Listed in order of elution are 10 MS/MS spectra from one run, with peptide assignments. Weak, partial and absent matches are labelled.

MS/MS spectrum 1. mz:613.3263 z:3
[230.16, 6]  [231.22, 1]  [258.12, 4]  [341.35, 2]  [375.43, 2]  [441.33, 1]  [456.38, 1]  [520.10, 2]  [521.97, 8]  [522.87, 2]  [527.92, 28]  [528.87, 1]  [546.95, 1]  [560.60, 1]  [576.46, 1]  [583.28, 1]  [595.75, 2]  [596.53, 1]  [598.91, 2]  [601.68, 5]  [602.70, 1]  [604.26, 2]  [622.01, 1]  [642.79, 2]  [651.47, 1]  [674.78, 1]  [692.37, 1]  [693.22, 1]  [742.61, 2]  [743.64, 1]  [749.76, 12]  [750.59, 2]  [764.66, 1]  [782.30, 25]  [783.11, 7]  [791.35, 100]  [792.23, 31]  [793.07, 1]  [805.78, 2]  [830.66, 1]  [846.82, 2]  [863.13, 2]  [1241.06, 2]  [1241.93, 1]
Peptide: (+57.02)-SLPHVNIGTIGHVDHGK
Assignment confidence: 65%
Assigned peaks: 791.35 (y15²⁺), 527.92 (y15³⁺), 782.30 (y15-H2O²⁺), 749.76 (b14²⁺), 230.16 (a2), 258.12 (b2), 341.35 (y3)

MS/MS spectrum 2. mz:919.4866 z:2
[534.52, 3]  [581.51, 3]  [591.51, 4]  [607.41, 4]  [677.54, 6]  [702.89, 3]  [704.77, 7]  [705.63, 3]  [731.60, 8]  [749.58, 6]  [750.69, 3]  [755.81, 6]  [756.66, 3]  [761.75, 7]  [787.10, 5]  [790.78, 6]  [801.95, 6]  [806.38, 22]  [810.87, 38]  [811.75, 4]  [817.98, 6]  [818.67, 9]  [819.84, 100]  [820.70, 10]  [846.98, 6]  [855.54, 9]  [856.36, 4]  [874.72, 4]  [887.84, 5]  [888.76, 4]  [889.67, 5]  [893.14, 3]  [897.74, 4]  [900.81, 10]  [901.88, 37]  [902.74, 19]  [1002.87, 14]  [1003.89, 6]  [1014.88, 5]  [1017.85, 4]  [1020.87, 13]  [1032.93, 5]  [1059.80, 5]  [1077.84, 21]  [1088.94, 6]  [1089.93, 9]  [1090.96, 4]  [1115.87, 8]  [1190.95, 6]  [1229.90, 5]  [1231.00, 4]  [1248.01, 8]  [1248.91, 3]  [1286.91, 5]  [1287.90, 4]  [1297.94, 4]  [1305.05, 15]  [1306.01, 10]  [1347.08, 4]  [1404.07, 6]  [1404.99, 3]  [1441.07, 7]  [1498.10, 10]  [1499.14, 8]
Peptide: SLPHVNIGTIGH(+57.02)VDHGK
Assignment confidence: 30%
Other candidates: SLPHVNIGTIGHVDH(+57.02)GK (30%); SLPHVNIGTIGHVD(+57.02)HGK (10%)
These differ only in where the modification sits.
Assigned peaks, taking the likeliest candidate: 819.84 (y15²⁺), 810.87 (y15-H2O²⁺), 901.88 (b9-H2O), 1077.84 (y10), 902.74 (b9-H2O+i), 1305.05 (y12), 1002.87 (y9-H2O), 1020.87 (y9), 1306.01 (y12+i), 1498.10 (b14), 818.67 (b8), 1089.93 (b11), 731.60 (y6-H2O), 1499.14 (b14+i), 761.75 (b7), 1190.95 (y11), 749.58 (y6), 1404.07 (y13), 790.78 (a8), 1014.88 (b10-H2O), 1059.80 (y10-H2O), 1032.93 (b10), 1286.91 (y12-H2O), 1090.96 (b11+i), 534.52 (b5), 750.69 (y6+i), 1404.99 (y13+i)

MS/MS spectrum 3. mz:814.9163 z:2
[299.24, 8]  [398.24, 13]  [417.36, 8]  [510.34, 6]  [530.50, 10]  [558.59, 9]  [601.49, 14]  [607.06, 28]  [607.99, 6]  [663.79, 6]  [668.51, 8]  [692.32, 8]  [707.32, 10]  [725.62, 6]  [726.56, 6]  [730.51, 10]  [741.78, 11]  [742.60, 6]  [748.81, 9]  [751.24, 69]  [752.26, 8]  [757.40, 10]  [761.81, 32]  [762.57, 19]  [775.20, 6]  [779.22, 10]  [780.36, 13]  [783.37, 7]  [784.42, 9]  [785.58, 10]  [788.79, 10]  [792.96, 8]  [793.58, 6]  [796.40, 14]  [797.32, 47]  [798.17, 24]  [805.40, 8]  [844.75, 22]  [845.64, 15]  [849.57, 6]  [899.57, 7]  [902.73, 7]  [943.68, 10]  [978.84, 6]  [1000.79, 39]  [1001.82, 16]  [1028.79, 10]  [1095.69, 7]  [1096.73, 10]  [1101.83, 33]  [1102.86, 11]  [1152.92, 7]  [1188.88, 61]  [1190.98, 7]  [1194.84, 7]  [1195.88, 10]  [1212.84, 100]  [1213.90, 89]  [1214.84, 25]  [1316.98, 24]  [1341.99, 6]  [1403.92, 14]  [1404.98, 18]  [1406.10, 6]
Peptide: (+57.02)-APSGASTGVNEALELR
Assignment confidence: 70%
Assigned peaks: 1212.84 (b13), 1213.90 (b13+i), 751.24 (y15²⁺), 1188.88 (y11), 1000.79 (y9), 1101.83 (y10), 1316.98 (y13), 844.75 (y7), 1001.82 (y9+i), 601.49 (a7 or y5), 1403.92 (y14), 1102.86 (y10+i), 730.51 (y6), 1028.79 (b11), 943.68 (y8), 785.58 (b9), 530.50 (y4), 668.51 (b8-H2O), 417.36 (y3), 1194.84 (b13-H2O), 899.57 (b10), 510.34 (b6-H2O), 1341.99 (b14)

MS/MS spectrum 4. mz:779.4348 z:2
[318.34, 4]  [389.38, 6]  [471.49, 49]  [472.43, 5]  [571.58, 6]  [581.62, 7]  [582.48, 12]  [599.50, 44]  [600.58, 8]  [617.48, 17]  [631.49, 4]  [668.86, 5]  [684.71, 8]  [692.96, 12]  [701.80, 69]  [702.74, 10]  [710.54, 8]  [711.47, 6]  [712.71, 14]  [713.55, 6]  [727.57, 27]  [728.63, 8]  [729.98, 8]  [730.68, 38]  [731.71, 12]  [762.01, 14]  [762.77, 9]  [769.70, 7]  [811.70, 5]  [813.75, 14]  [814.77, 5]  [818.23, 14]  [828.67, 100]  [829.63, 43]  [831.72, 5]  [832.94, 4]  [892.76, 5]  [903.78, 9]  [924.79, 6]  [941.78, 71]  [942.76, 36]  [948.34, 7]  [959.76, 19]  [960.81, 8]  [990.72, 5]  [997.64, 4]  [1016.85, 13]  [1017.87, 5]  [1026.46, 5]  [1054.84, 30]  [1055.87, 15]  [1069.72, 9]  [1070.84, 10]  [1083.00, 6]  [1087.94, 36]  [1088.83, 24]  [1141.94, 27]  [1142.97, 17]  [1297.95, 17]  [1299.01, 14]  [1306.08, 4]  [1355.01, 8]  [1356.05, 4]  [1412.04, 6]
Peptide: VGPYSLITQQPLGGK
Assignment confidence: 99%
Chemical formula: C71H116N18O21
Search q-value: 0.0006
Assigned peaks: 828.67 (y8), 941.78 (y9), 701.80 (y13²⁺), 471.49 (y5), 599.50 (y6 or b6-H2O), 829.63 (y8+i), 730.68 (b7), 942.76 (y9+i), 1087.94 (b10), 1054.84 (y10), 1141.94 (y11), 727.57 (y7), 1088.83 (b10+i), 959.76 (b9), 1297.95 (b12), 1142.97 (y11+i), 617.48 (b6), 1055.87 (y10+i), 1299.01 (b12+i), 813.75 (b8-H2O), 582.48 (y6-NH3), 731.71 (b7+i), 1070.84 (b10-NH3), 1069.72 (b10-H2O), 960.81 (b9+i), 1355.01 (b13), 729.98 (y14²⁺), 728.63 (y7+i), 710.54 (y7-NH3), 581.62 (y6-H2O), 389.38 (a4), 924.79 (y9-NH3), 1412.04 (b14), 571.58 (y11²⁺), 811.70 (y8-NH3), 831.72 (b8), 472.43 (y5+i), 814.77 (b8-H2O+i), 1356.05 (b13+i)

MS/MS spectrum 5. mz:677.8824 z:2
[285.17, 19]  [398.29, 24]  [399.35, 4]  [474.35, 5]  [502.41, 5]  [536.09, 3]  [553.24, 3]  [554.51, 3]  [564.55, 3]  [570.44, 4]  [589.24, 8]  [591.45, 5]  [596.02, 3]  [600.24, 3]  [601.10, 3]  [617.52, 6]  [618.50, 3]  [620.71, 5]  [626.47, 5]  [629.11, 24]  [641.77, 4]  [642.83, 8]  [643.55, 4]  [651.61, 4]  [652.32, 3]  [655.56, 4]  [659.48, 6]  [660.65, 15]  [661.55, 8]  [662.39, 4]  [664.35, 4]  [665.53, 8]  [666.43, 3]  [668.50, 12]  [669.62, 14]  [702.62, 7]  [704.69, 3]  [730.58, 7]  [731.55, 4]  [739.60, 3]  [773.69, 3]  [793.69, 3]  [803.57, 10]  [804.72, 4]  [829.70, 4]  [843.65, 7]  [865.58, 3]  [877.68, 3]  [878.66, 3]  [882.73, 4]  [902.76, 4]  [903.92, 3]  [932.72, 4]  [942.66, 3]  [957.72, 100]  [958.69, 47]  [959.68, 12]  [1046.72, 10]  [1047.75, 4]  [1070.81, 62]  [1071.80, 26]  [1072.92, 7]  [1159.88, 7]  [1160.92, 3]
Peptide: (+57.02)-VQLPSGVDIEIK
Assignment confidence: 35%
Assigned peaks: 957.72 (y9), 1070.81 (y10), 958.69 (y9+i), 1071.80 (y10+i), 398.29 (b3), 285.17 (b2), 843.65 (y8-NH3), 617.52 (y5), 502.41 (y4), 399.35 (b3+i), 773.69 (y7), 618.50 (y5+i), 554.51 (a5), 564.55 (b5-H2O)

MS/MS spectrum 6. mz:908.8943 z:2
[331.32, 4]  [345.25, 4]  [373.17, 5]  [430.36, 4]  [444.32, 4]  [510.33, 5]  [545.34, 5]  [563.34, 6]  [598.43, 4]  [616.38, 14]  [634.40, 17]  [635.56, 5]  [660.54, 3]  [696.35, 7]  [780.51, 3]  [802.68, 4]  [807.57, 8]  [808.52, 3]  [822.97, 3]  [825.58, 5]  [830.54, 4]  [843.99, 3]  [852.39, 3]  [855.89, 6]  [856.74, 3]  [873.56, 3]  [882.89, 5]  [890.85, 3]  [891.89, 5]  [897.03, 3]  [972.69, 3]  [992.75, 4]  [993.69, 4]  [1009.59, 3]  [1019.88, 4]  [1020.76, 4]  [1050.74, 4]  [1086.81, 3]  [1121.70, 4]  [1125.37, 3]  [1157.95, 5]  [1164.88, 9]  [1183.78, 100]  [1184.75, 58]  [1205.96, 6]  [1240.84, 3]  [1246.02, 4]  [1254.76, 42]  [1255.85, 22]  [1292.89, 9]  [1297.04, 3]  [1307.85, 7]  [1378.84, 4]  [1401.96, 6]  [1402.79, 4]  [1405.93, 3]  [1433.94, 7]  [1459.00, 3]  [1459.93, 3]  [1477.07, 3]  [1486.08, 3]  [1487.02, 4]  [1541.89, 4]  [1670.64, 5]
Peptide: GDEGGFAPNFEWAYEK
Assignment confidence: 99%
Chemical formula: C84H109N19O27
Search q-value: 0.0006
Assigned peaks: 1183.78 (y9), 1184.75 (y9+i), 1254.76 (y10), 1255.85 (y10+i), 634.40 (b7), 616.38 (b7-H2O), 807.57 (y6-H2O), 696.35 (y5), 1307.85 (b12), 1401.96 (y11), 563.34 (b6), 825.58 (y6), 545.34 (b6-H2O), 510.33 (y4), 1670.64 (b15), 635.56 (b7+i), 331.32 (a4), 1378.84 (b13), 1121.70 (b11), 1402.79 (y11+i), 1541.89 (b14), 992.75 (b10), 972.69 (y7), 1459.93 (y12+i), 1459.00 (y12), 1086.81 (y8)

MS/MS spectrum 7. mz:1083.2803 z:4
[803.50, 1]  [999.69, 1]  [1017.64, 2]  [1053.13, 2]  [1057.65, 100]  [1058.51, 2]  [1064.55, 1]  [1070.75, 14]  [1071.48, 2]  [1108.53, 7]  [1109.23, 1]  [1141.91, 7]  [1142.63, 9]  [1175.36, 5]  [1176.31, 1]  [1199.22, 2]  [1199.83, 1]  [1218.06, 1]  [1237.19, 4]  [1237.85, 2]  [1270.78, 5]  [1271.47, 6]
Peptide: no confident match

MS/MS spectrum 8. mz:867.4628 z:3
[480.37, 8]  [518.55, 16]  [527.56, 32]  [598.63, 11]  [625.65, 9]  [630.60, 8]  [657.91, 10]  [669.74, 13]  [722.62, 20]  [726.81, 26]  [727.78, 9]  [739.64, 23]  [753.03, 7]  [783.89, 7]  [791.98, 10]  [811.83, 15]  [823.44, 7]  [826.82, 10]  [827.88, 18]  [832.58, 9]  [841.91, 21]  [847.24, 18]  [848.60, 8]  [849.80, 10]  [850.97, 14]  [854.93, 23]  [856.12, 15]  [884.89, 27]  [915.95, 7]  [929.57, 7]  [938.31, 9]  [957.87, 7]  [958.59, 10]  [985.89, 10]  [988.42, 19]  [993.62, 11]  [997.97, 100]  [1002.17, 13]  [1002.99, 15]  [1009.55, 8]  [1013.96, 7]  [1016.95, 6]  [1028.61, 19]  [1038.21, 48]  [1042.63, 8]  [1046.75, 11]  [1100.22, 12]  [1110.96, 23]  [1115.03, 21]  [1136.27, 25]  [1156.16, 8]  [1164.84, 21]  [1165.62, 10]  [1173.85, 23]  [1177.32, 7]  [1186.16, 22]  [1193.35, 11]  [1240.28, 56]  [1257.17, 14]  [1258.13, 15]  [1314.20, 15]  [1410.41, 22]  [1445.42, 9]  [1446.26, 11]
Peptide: (+57.02)-VVEGADLIFIAAGMGGGTGTGAAPVIAK
Assignment confidence: 35%
Assigned peaks: 527.56 (y5), 884.89 (y10), 726.81 (y8), 854.93 (b8), 1115.03 (b10), 827.88 (y9), 1314.20 (b13), 856.12 (b8+i), 1257.17 (b12), 669.74 (y7), 598.63 (y6), 985.89 (y11), 826.82 (a8), 727.78 (y8+i), 938.31 (b20²⁺), 957.87 (b21-H2O²⁺)

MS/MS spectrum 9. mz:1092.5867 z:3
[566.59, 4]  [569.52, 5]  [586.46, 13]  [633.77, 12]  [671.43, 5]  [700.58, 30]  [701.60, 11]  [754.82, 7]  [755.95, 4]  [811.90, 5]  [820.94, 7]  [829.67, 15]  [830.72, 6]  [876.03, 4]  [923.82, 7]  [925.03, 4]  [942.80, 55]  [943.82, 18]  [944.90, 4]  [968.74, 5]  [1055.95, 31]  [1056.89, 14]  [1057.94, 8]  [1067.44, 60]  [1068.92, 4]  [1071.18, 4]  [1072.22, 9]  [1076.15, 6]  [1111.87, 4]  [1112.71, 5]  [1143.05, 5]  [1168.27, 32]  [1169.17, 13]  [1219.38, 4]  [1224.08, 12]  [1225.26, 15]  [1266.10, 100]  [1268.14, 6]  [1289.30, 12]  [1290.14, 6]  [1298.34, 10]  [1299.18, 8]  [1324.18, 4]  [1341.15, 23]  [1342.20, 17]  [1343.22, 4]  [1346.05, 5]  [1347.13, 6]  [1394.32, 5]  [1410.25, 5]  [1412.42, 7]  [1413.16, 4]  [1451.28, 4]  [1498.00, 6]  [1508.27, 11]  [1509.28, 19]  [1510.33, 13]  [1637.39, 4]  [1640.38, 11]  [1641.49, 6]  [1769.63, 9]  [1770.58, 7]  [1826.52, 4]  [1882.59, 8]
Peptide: (+57.02)-IIGIDLGTTNSVVSVIEGGQPIILENPEGQR
Assignment confidence: 30%
Assigned peaks: 1266.10 (y11), 1067.44 (y20²⁺), 942.80 (y8), 1055.95 (y9 or b10), 700.58 (y6), 1341.15 (b13), 1509.28 (b15-H2O), 943.82 (y8+i), 1342.20 (b13+i), 829.67 (y7), 586.46 (y5), 1510.33 (b15-H2O+i), 1224.08 (b12-H2O), 633.77 (y11²⁺), 1640.38 (b16), 701.60 (y6+i), 1508.27 (y14), 923.82 (b9-H2O), 820.94 (b16²⁺), 754.82 (y14²⁺), 1641.49 (b16+i), 830.72 (y7+i), 1410.25 (b14-H2O), 968.74 (y18²⁺), 1143.05 (b11), 1324.18 (b13-NH3)

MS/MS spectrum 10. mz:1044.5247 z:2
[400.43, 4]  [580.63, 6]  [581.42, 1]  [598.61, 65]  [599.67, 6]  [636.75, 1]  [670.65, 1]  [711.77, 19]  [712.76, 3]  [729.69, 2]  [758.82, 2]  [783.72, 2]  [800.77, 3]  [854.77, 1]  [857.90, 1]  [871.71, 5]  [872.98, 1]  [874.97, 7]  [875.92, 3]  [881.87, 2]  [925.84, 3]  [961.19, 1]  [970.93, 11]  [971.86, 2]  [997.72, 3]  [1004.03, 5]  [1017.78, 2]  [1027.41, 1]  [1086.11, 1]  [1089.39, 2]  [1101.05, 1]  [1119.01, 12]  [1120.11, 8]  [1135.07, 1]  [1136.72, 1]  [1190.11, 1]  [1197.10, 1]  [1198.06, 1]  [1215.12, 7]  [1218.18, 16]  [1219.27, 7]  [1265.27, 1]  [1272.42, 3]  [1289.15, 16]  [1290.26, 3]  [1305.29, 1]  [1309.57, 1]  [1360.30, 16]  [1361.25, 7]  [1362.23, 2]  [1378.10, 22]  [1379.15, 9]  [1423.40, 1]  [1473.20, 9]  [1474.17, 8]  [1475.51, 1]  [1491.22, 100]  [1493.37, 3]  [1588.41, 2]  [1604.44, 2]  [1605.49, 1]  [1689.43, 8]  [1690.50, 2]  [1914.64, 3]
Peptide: GAINELMAAVDEYIPTPQR
Assignment confidence: 35%
Assigned peaks: 1491.22 (y13), 598.61 (y5 or b6), 1378.10 (b13), 711.77 (y6), 1119.01 (y9), 970.93 (b10), 1379.15 (b13+i), 1473.20 (b14-H2O or y13-H2O), 1120.11 (y9+i), 874.97 (y7), 871.71 (b9), 400.43 (y3), 800.77 (b8), 875.92 (y7+i), 971.86 (b10+i)

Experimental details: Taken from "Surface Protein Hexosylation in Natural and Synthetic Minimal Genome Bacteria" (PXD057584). Species in the dataset: Mycoplasmoides genitalium G37 and Mycoplasma mycoides subsp. capri str. GM12. Experimental condition: strain: JCVI-Syn3A; material: membrane-enriched cell fraction; genotype: synthetic minimal genome; medium: SP4 medium with 3 mg/mL maltose; time: stationary phase; extract: trypsin/Lys-C digest, C18 cleanup. The proteins had been digested by trypsin. Instrument: LTQ Orbitrap Velos Pro. Low-resolution MS/MS; allow 0.5 m/z on fragment masses.